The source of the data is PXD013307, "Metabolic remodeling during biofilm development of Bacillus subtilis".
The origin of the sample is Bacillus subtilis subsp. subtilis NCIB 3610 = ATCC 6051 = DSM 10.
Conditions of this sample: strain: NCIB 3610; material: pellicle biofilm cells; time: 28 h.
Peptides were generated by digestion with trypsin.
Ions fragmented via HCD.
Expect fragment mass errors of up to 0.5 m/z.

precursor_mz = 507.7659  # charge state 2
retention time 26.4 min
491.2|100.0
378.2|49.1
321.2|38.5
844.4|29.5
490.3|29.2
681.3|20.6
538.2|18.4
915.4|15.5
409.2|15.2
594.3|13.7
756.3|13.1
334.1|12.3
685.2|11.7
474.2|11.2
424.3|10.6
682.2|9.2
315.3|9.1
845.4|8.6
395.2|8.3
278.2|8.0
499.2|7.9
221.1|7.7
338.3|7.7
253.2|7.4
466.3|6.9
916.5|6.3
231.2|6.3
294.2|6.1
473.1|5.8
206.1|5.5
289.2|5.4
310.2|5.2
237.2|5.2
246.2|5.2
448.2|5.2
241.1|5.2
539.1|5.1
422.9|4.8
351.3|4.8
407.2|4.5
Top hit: VAYSGINYK - 99%
Modified residues: none
Elemental formula: C47H71N11O14
Theoretical neutral mass: 1013.5182 Da
Precursor error: -0.9 ppm
Share of listed intensity explained: 26%
Cleavages seen: 6 of 8
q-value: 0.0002
Neutral mass: 1013.517 Da
Order not shown by the fragments: G5-I6, Y8-K9
Assigned peaks:
- 844.4: y(7)
- 681.3: y(6)
- 915.4: y(8)
- 594.3: y(5)
- 334.1: b(3)
- 424.3: y(3)
- 682.2: y(6) 13C
- 845.4: y(7) 13C
- 916.5: y(8) 13C
- 310.2: y(2)
- 422.9: y(7)++
- 407.2: y(3)-NH3